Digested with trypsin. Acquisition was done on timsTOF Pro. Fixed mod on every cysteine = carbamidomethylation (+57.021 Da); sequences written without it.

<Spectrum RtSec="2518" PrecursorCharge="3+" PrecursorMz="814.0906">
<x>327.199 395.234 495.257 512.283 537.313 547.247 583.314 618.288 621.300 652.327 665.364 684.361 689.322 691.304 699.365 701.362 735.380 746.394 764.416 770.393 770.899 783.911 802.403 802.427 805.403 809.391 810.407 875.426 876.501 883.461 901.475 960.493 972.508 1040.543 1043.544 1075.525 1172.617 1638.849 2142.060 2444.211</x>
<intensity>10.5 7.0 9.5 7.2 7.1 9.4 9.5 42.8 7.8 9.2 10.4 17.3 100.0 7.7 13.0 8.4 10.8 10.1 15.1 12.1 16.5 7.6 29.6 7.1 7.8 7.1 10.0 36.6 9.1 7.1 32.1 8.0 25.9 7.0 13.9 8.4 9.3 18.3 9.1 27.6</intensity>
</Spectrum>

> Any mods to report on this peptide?
No, none.

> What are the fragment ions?
y5	547.247
y6	618.288
y7	689.322
y8	802.403
y9	901.475
y10	972.508
y11	1043.544
y14^2	684.361
y18^2	883.461
b4	327.199
b6	512.283
b8	746.394
b9	875.426
b17	1638.849
b6-17	495.257

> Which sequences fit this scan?
1) ALAAQGYAEPTPVQAAVLAADAADR (confidence 0.99)

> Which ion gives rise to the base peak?
m/z 689.322 = y7; the last 7 residues (AADAADR), charge 1+.

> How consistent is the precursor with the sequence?
The theoretical m/z is 814.0871, which gives an error of +4.3 ppm.